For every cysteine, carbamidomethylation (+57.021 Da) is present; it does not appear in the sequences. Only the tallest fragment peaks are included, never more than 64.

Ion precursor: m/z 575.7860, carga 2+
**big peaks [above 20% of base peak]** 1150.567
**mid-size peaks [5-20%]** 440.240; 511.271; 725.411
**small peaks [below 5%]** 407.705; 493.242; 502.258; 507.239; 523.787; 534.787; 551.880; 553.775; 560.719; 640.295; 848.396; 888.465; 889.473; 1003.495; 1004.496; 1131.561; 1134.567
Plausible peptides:
  FDYK(hib)AHQR, probability 0.90
Chemical formula: C52H75N15O15
Precursor error: +0.6 ppm
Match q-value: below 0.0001
Precursor neutral mass: 1149.557 Da
Order not fixed by the main ion series: Q7-R8
Fragment assignments:
| m/z | ion |
|---|---|
| 1150.57 | precursor |
| 511.27 | y4 |
| 440.24 | y3 |
| 725.41 | y5 |
| 888.47 | y6 |
| 640.30 | b4 |
| 493.24 | y7-H2O++ |
| 502.26 | y7++ |
| 848.40 | b6 |
| 1003.50 | y7 |

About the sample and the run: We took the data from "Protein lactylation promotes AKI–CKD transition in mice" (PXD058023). Sample: Mus musculus. Recorded for this sample: material: kidney. The proteins underwent trypsin digestion. Note that the instrument was timsTOF Pro. Fragment m/z values are singly charged equivalents where a charge could be assigned, and as recorded otherwise.